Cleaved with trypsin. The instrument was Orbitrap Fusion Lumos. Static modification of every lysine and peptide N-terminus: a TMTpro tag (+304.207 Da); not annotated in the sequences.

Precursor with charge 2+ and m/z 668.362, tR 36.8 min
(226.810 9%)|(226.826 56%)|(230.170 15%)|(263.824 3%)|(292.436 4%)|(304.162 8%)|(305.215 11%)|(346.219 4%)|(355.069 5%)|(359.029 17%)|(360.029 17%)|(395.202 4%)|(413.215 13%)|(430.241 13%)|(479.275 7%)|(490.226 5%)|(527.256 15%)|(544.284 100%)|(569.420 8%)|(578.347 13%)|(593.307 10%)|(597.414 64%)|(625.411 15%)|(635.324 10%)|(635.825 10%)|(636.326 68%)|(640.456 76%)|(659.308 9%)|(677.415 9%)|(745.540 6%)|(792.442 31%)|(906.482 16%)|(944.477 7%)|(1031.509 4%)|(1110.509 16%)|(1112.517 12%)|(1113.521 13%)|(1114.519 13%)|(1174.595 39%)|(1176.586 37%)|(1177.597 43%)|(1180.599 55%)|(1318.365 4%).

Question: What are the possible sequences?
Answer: SSVVN[Deamidated]NPTGR
Estimated confidence: 99%

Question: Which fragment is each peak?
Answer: y5 544.284 | b5 792.442 | b6 906.482 | y5-NH3 527.256 | b3 578.347 | y4-NH3 413.215 | y4 430.241 | tag ion 305.215 | y6 659.308 | b4 677.415 | b2 479.275 | y9 944.477

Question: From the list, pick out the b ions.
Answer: b2, b3, b4, b5 and b6.